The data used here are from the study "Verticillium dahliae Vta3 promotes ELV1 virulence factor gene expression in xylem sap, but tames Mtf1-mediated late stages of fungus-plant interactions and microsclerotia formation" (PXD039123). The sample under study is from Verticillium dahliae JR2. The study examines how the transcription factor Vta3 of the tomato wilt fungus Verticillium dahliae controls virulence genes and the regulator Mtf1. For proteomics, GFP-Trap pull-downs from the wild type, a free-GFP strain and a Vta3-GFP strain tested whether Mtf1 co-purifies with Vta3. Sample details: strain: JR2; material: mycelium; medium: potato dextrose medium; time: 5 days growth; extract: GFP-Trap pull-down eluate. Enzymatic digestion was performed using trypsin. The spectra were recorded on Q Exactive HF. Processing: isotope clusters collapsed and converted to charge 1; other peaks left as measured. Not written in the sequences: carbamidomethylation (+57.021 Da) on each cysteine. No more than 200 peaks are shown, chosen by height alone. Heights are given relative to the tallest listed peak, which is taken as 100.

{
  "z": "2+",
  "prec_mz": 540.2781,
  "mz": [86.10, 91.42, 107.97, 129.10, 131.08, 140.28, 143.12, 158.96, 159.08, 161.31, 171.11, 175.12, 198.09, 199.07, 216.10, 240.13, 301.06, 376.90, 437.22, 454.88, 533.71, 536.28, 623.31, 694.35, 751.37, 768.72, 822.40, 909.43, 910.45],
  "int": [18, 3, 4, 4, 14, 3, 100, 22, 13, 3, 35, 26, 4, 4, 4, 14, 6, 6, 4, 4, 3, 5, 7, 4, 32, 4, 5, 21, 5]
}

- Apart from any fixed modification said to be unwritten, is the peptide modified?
  No modifications to list.

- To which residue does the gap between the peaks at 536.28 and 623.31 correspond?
  Subtraction gives 87.03, which matches the residue mass of serine (S) (87.03).

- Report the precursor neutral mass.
  Computed: 1078.542 Da. Method: (m/z − 1.00728) × 2.

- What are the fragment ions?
  175.12 = y1; 437.22 = y3; 536.28 = y4; 623.31 = y5; 694.35 = y6; 751.37 = y7; 822.40 = y8; 909.43 = y9; 171.11 = b2; 240.13 = b3-H2O; 143.12 = a2; 131.08 = int SA-CO; 159.08 = int SA

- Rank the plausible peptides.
  AVSAGASVFDR
Est. probability: 0.99
Other candidates: none found

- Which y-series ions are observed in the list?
  y1, y3, y4, y5, y6, y7, y8 and y9.

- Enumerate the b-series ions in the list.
  b2.